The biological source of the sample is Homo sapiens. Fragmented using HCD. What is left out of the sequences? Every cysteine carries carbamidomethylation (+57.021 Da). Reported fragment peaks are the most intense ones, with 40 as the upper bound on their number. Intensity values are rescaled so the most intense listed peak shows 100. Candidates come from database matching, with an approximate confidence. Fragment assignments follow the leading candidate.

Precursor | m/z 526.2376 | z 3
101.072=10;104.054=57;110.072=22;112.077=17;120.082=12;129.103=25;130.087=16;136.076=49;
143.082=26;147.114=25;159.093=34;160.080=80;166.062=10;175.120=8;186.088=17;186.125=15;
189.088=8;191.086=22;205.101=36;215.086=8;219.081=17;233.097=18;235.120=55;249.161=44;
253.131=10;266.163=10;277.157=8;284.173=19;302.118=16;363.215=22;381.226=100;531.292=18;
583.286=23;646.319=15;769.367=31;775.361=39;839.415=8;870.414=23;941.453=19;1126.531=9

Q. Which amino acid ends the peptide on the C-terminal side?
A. Lysine (K)

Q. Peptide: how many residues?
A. Residue count: 14.

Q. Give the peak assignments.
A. 101.07 [imm. Q] | 104.05 [imm. M] | 110.07 [imm. H] | 129.10 [y(1)-H2O] | 130.09 [y(1)-NH3] | 147.11 [y(1)] | 159.09 [imm. W] | 186.09 [internal GQ] | 189.09 [internal TS] | 191.09 [internal SM-CO] | 205.10 [a(2)] | 215.09 [b(2)-H2O] | 219.08 [internal SM] | 233.10 [b(2)] | 235.12 [internal PH] | 266.16 [y(2)-H2O] | 284.17 [y(2)] | 302.12 [b(3)-H2O] | 363.22 [y(3)-H2O] | 381.23 [y(3)] | 583.29 [y(5)] | 769.37 [y(6)] | 870.41 [y(7)] | 941.45 [y(8)] | 1126.53 [y(10)]

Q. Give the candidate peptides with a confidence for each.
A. MTSMGQATWSDPHK
Confidence in the match: very strong

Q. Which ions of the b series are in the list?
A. b2.